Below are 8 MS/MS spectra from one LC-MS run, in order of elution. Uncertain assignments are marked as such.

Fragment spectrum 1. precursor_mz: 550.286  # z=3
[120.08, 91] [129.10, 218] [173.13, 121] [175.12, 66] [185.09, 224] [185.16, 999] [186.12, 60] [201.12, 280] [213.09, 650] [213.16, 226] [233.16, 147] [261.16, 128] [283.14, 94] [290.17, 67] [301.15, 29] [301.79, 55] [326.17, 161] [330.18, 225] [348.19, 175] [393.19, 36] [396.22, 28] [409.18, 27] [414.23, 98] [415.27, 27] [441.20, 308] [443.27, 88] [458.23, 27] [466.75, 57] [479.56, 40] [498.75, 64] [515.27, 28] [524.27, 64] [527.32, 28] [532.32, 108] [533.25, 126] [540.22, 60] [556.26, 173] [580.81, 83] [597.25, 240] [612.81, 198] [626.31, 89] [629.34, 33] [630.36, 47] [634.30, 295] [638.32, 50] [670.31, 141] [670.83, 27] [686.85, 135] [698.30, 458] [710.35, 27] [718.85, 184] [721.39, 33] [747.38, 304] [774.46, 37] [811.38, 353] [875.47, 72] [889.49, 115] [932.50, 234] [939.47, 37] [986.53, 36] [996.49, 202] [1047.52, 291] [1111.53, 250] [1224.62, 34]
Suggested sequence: VIPDLN(+0.98)GKLTGM(+15.99)SMR (likely); or VIPDLN(+0.98)GKLTGMSM(+15.99)R (long shot)
These differ only in where the modification sits.
Protein: Glyceraldehyde-3-phosphate dehydrogenase (GPD, Q8WZN0)
Protein positions: 219-233
Species: Sordaria macrospora
Matched peaks, taking the likeliest candidate:
[120.08, 91](none) [129.10, 218](none) [173.13, 121](none) [175.12, 66](y1) [185.09, 224](none) [185.16, 999](a2) [186.12, 60](none) [201.12, 280](none) [213.09, 650](none) [213.16, 226](b2) [233.16, 147](none) [261.16, 128](none) [283.14, 94](none) [290.17, 67](none) [301.15, 29](N(+0.98)GK internal) [301.79, 55](none) [326.17, 161](IPD internal) [330.18, 225](none) [348.19, 175](none) [393.19, 36](y3) [396.22, 28](none) [409.18, 27](none) [414.23, 98](LN(+0.98)GK internal) [415.27, 27](none) [441.20, 308](PDLN(+0.98) internal) [443.27, 88](none) [458.23, 27](none) [466.75, 57](y9-CH4SO^2+) [479.56, 40](y13^3+) [498.75, 64](y9^2+) [515.27, 28](none) [524.27, 64](y10-CH4SO^2+) [527.32, 28](none) [532.32, 108](none) [533.25, 126](y5-CH4SO) [540.22, 60](y4) [556.26, 173](y10^2+) [580.81, 83](y11-CH4SO^2+) [597.25, 240](y5) [612.81, 198](y11^2+) [626.31, 89](PDLN(+0.98)GK internal) [629.34, 33](none) [630.36, 47](none) [634.30, 295](y6-CH4SO) [638.32, 50](y12-CH4SO^2+) [670.31, 141](y12^2+) [670.83, 27](none) [686.85, 135](none) [698.30, 458](y6) [710.35, 27](none) [718.85, 184](y13^2+) [721.39, 33](none) [747.38, 304](y7-CH4SO) [774.46, 37](none) [811.38, 353](y7) [875.47, 72](y8-CH4SO) [889.49, 115](none) [932.50, 234](y9-CH4SO) [939.47, 37](y8) [986.53, 36](none) [996.49, 202](y9) [1047.52, 291](y10-CH4SO) [1111.53, 250](y10) [1224.62, 34](y11)

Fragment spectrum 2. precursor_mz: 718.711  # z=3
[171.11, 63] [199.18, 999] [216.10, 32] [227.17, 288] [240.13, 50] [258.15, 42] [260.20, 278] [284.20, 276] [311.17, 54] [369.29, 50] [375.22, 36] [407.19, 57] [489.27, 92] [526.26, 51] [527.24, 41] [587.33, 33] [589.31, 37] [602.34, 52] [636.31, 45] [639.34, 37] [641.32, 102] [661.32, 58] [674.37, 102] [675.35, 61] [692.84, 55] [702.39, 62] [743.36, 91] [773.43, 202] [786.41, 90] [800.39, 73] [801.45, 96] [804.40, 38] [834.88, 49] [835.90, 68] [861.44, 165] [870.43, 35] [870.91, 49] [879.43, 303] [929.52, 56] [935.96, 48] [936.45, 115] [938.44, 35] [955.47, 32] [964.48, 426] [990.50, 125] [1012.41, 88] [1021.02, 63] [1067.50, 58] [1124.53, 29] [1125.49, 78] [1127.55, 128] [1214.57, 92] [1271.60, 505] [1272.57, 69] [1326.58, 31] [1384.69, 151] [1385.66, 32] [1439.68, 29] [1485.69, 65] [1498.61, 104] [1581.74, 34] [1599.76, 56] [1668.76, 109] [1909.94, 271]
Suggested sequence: LIGLSANTLGSHEGW(+15.99)INDIK (likely)
Matched peaks:
[171.11, 63](IG internal) [199.18, 999](a2) [216.10, 32](NT internal) [227.17, 288](b2) [240.13, 50](GLS-H2O internal) [258.15, 42](GLS internal) [260.20, 278](y2) [284.20, 276](b3) [311.17, 54](none) [369.29, 50](none) [375.22, 36](y3) [407.19, 57](none) [489.27, 92](y4) [526.26, 51](none) [527.24, 41](none) [587.33, 33](none) [589.31, 37](none) [602.34, 52](y5) [636.31, 45](y11^2+) [639.34, 37](none) [641.32, 102](none) [661.32, 58](none) [674.37, 102](none) [675.35, 61](none) [692.84, 55](y12^2+) [702.39, 62](none) [743.36, 91](y13^2+) [773.43, 202](none) [786.41, 90](y6-H2O) [800.39, 73](y14^2+) [801.45, 96](none) [804.40, 38](none) [834.88, 49](none) [835.90, 68](y15^2+) [861.44, 165](y7) [870.43, 35](y16-H2O^2+) [870.91, 49](y16-NH3^2+) [879.43, 303](y16^2+) [929.52, 56](none) [935.96, 48](y17^2+) [936.45, 115](none) [938.44, 35](none) [955.47, 32](y18-H2O^2+) [964.48, 426](y18^2+) [990.50, 125](y8) [1012.41, 88](none) [1021.02, 63](y19^2+) [1067.50, 58](none) [1124.53, 29](none) [1125.49, 78](none) [1127.55, 128](y9) [1214.57, 92](y10) [1271.60, 505](y11) [1272.57, 69](none) [1326.58, 31](none) [1384.69, 151](y12) [1385.66, 32](none) [1439.68, 29](none) [1485.69, 65](none) [1498.61, 104](none) [1581.74, 34](y14-H2O) [1599.76, 56](y14) [1668.76, 109](none) [1909.94, 271](y18-H2O)

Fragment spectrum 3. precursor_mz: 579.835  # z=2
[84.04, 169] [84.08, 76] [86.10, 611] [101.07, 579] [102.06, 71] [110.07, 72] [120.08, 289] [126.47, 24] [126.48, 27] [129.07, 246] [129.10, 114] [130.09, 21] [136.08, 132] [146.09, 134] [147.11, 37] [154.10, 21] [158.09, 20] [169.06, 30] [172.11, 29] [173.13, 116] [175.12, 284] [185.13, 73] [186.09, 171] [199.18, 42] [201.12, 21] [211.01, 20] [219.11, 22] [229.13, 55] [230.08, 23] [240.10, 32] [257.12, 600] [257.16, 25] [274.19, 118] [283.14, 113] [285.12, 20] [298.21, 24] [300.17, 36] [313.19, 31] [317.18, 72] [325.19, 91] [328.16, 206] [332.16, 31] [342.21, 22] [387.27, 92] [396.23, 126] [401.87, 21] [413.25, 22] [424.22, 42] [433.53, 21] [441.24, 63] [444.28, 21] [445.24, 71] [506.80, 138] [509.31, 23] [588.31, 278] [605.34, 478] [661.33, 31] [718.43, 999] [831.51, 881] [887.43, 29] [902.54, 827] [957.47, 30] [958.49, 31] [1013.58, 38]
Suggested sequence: AGQALLW(+31.99)LVR (very likely)
Calculated mass: 1157.6557 Da
Protein: Glycolipid transfer protein domain-containing protein (SMACR_01205, A0A8S8ZVZ2)
Protein positions: 100-109
Species: Sordaria macrospora
Matched peaks:
[84.04, 169](Imm-Q-NH3) [84.08, 76](none) [86.10, 611](Imm-L/I) [101.07, 579](a2) [102.06, 71](none) [110.07, 72](none) [120.08, 289](none) [126.47, 24](none) [126.48, 27](none) [129.07, 246](b2) [129.10, 114](none) [130.09, 21](none) [136.08, 132](none) [146.09, 134](none) [147.11, 37](none) [154.10, 21](none) [158.09, 20](y1-NH3) [169.06, 30](none) [172.11, 29](none) [173.13, 116](none) [175.12, 284](y1) [185.13, 73](AL internal) [186.09, 171](GQ internal) [199.18, 42](none) [201.12, 21](none) [211.01, 20](none) [219.11, 22](none) [229.13, 55](a3) [230.08, 23](none) [240.10, 32](b3-NH3) [257.12, 600](b3) [257.16, 25](y2-NH3) [274.19, 118](y2) [283.14, 113](none) [285.12, 20](none) [298.21, 24](ALL internal) [300.17, 36](a4) [313.19, 31](QAL internal) [317.18, 72](none) [325.19, 91](none) [328.16, 206](b4) [332.16, 31](LW(+31.99) internal) [342.21, 22](none) [387.27, 92](y3) [396.23, 126](none) [401.87, 21](none) [413.25, 22](a5) [424.22, 42](b5-NH3) [433.53, 21](none) [441.24, 63](b5) [444.28, 21](none) [445.24, 71](LLW(+31.99) internal) [506.80, 138](none) [509.31, 23](none) [588.31, 278](y4-NH3) [605.34, 478](y4) [661.33, 31](none) [718.43, 999](y5) [831.51, 881](y6) [887.43, 29](none) [902.54, 827](y7) [957.47, 30](none) [958.49, 31](none) [1013.58, 38](y8-NH3)

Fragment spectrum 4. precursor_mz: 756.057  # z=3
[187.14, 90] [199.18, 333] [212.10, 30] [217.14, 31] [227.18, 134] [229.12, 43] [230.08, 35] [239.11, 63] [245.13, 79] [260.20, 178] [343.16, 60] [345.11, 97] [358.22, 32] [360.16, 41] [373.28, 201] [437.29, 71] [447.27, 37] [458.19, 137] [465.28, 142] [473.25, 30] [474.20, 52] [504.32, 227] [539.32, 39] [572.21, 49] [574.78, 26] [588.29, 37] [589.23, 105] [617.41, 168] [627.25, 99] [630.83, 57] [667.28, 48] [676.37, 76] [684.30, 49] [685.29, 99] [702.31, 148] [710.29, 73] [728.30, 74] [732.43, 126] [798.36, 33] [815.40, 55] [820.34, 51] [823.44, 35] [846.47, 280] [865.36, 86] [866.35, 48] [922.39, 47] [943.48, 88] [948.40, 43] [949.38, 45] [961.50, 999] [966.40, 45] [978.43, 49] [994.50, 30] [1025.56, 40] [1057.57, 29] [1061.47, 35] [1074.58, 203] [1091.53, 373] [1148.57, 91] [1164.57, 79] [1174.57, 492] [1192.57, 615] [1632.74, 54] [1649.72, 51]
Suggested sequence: IITHPNFNGN(-17.03)TLDNDIMLIK (likely); or IITHPNFN(-17.03)GNTLDNDIMLIK (long shot)
These differ only in where the modification sits.
Matched peaks, taking the likeliest candidate:
[187.14, 90](y3^2+) [199.18, 333](a2) [212.10, 30](PN internal) [217.14, 31](IM-CO internal) [227.18, 134](b2) [229.12, 43](LD internal) [230.08, 35](DN internal) [239.11, 63](TH internal) [245.13, 79](IM internal) [260.20, 178](y2) [343.16, 60](LDN internal) [345.11, 97](DND internal) [358.22, 32](IML internal) [360.16, 41](DIM internal) [373.28, 201](y3) [437.29, 71](a4) [447.27, 37](b4-H2O) [458.19, 137](LDND internal) [465.28, 142](b4) [473.25, 30](DIML internal) [474.20, 52](NDIM internal) [504.32, 227](y4) [539.32, 39](none) [572.21, 49](none) [574.78, 26](none) [588.29, 37](b11-NH3^2+) [589.23, 105](none) [617.41, 168](y5) [627.25, 99](PNFNGN(-17.03) internal) [630.83, 57](none) [667.28, 48](none) [676.37, 76](b6) [684.30, 49](none) [685.29, 99](none) [702.31, 148](none) [710.29, 73](none) [728.30, 74](none) [732.43, 126](y6) [798.36, 33](none) [815.40, 55](none) [820.34, 51](none) [823.44, 35](b7) [846.47, 280](y7) [865.36, 86](none) [866.35, 48](none) [922.39, 47](none) [943.48, 88](y8-H2O) [948.40, 43](none) [949.38, 45](none) [961.50, 999](y8) [966.40, 45](none) [978.43, 49](none) [994.50, 30](b9) [1025.56, 40](none) [1057.57, 29](none) [1061.47, 35](none) [1074.58, 203](y9) [1091.53, 373](b10) [1148.57, 91](none) [1164.57, 79](none) [1174.57, 492](b11-H2O) [1192.57, 615](b11) [1632.74, 54](b15-NH3) [1649.72, 51](none)

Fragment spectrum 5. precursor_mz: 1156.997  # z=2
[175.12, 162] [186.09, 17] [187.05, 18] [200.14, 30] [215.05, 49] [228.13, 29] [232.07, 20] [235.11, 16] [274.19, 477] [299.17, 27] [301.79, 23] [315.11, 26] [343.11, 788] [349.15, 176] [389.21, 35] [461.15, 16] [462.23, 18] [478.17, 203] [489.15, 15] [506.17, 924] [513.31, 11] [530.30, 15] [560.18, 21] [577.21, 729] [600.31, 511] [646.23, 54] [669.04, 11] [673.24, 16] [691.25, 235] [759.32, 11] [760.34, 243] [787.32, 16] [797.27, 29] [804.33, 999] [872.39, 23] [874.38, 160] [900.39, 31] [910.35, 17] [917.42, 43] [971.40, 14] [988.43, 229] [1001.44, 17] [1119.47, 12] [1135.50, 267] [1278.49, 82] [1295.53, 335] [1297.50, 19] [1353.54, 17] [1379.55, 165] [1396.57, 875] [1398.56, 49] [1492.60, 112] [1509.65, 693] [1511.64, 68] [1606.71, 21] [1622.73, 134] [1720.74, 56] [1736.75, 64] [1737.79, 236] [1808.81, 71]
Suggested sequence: C(+39.99)AQYANIITC(+57.02)FNNC(+57.02)PNDVR (likely)
Matched peaks:
[175.12, 162](y1) [186.09, 17](AN internal) [187.05, 18](a2) [200.14, 30](NI-CO internal) [215.05, 49](b2) [228.13, 29](NI internal) [232.07, 20](none) [235.11, 16](YA internal) [274.19, 477](y2) [299.17, 27](ANI internal) [301.79, 23](none) [315.11, 26](a3) [343.11, 788](b3) [349.15, 176](YAN internal) [389.21, 35](y3) [461.15, 16](none) [462.23, 18](YANI internal) [478.17, 203](a4) [489.15, 15](b4-NH3) [506.17, 924](b4) [513.31, 11](none) [530.30, 15](none) [560.18, 21](b5-NH3) [577.21, 729](b5) [600.31, 511](y5) [646.23, 54](none) [669.04, 11](none) [673.24, 16](b6-H2O) [691.25, 235](b6) [759.32, 11](none) [760.34, 243](y6) [787.32, 16](none) [797.27, 29](none) [804.33, 999](b7) [872.39, 23](none) [874.38, 160](y7) [900.39, 31](b8-NH3) [910.35, 17](none) [917.42, 43](b8) [971.40, 14](y8-NH3) [988.43, 229](y8) [1001.44, 17](b9-NH3) [1119.47, 12](none) [1135.50, 267](y9) [1278.49, 82](y10-NH3) [1295.53, 335](y10) [1297.50, 19](none) [1353.54, 17](none) [1379.55, 165](y11-NH3) [1396.57, 875](y11) [1398.56, 49](none) [1492.60, 112](none) [1509.65, 693](y12) [1511.64, 68](none) [1606.71, 21](none) [1622.73, 134](y13) [1720.74, 56](none) [1736.75, 64](none) [1737.79, 236](none) [1808.81, 71](none)

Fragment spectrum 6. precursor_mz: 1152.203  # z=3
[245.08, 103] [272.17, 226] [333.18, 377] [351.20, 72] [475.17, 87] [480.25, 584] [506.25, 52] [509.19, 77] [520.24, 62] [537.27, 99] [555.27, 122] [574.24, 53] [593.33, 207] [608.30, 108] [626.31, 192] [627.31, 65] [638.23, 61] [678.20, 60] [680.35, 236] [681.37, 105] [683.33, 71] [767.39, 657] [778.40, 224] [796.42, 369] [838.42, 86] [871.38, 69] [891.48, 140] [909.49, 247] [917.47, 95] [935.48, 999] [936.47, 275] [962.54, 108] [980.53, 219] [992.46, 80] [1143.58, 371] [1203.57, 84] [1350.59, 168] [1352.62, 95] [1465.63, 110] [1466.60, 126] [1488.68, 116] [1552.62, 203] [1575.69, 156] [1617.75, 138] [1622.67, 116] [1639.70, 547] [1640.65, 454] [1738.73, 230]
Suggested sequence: ASEGPLAGILAYTEDEVVSSDM(+15.99)N(-17.03)GNPASSIFDAK (long shot); or ASEGPLAGILAYTEDEVVSSDM(+15.99)NGN(-17.03)PASSIFDAK (long shot)
These differ only in where the modification sits.
Matched peaks, taking the likeliest candidate:
[245.08, 103](ED internal) [272.17, 226](none) [333.18, 377](y3) [351.20, 72](none) [475.17, 87](TEDE internal) [480.25, 584](y4) [506.25, 52](none) [509.19, 77](YTED internal) [520.24, 62](none) [537.27, 99](b6-H2O) [555.27, 122](b6) [574.24, 53](none) [593.33, 207](y5) [608.30, 108](b7-H2O) [626.31, 192](b7) [627.31, 65](none) [638.23, 61](none) [678.20, 60](none) [680.35, 236](y6) [681.37, 105](none) [683.33, 71](b8) [767.39, 657](y7) [778.40, 224](b9-H2O) [796.42, 369](b9) [838.42, 86](y8) [871.38, 69](none) [891.48, 140](b10-H2O) [909.49, 247](b10) [917.47, 95](y9-H2O) [935.48, 999](y9) [936.47, 275](none) [962.54, 108](b11-H2O) [980.53, 219](b11) [992.46, 80](none) [1143.58, 371](none) [1203.57, 84](y12) [1350.59, 168](y13) [1352.62, 95](none) [1465.63, 110](y14) [1466.60, 126](none) [1488.68, 116](none) [1552.62, 203](none) [1575.69, 156](y16-CH4SO) [1617.75, 138](b16) [1622.67, 116](y16-NH3) [1639.70, 547](y16) [1640.65, 454](none) [1738.73, 230](y17)

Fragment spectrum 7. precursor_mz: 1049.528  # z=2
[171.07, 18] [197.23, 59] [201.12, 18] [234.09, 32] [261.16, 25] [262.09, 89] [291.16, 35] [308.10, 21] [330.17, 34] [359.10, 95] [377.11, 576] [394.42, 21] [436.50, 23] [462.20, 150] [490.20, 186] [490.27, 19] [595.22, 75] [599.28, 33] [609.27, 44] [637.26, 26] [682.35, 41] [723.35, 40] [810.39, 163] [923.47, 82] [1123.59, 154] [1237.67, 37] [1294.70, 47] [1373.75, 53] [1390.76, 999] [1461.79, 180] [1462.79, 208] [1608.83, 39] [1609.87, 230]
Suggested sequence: C(+57.02)TDIFAPGLSILSTW(+31.99)IGSK (very likely)
Calculated mass: 2097.0452 Da
Protein: Uncharacterized protein (SMACR_01351, A0A8S8ZR45)
Protein positions: 360-378
Species: Sordaria macrospora
Matched peaks:
[171.07, 18](none) [197.23, 59](none) [201.12, 18](LS internal) [234.09, 32](a2) [261.16, 25](none) [262.09, 89](b2) [291.16, 35](y3) [308.10, 21](none) [330.17, 34](TDI internal) [359.10, 95](b3-H2O) [377.11, 576](b3) [394.42, 21](none) [436.50, 23](none) [462.20, 150](a4) [490.20, 186](b4) [490.27, 19](none) [595.22, 75](none) [599.28, 33](none) [609.27, 44](a5) [637.26, 26](b5) [682.35, 41](none) [723.35, 40](none) [810.39, 163](y7) [923.47, 82](y8) [1123.59, 154](y10) [1237.67, 37](none) [1294.70, 47](none) [1373.75, 53](y13-NH3) [1390.76, 999](y13) [1461.79, 180](y14) [1462.79, 208](y14 isotope) [1608.83, 39](none) [1609.87, 230](none)

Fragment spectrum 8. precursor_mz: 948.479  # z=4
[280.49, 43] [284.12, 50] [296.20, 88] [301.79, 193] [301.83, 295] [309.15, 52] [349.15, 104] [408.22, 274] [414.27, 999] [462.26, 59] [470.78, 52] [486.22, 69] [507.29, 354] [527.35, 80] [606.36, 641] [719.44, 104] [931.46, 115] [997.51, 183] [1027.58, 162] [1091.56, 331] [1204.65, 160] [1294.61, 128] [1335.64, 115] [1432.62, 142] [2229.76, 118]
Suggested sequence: PNPVVVLENELMYGQVFPM(+15.99)SEAAQKDDFVIPIGK (very likely)
Calculated mass: 3789.8998 Da
Protein: Pyruvate dehydrogenase E1 component subunit beta (SMACR_01215, A0A8S8ZN94)
Protein positions: 213-246
Species: Sordaria macrospora
Matched peaks:
[280.49, 43](none) [284.12, 50](none) [296.20, 88](PVV internal) [301.79, 193](none) [301.83, 295](none) [309.15, 52](b3) [349.15, 104](YGQ internal) [408.22, 274](b4) [414.27, 999](y4) [462.26, 59](none) [470.78, 52](none) [486.22, 69](LENE internal) [507.29, 354](b5) [527.35, 80](y5) [606.36, 641](b6) [719.44, 104](b7) [931.46, 115](y17^2+) [997.51, 183](none) [1027.58, 162](none) [1091.56, 331](b10) [1204.65, 160](b11) [1294.61, 128](none) [1335.64, 115](none) [1432.62, 142](none) [2229.76, 118](none)

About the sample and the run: In terms of species, the sample is from Sordaria macrospora. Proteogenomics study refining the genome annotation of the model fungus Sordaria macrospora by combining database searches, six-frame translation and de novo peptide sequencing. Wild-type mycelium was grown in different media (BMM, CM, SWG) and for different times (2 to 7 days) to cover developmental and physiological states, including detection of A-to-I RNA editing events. Sample details: strain: R19027 (wild type); genotype: wild type; genome: PRJNA391581; material: mycelium; time: 7 days; medium: BMM liquid medium; method: trypsin digestion, pH 8. Peptides were generated by digestion with trypsin.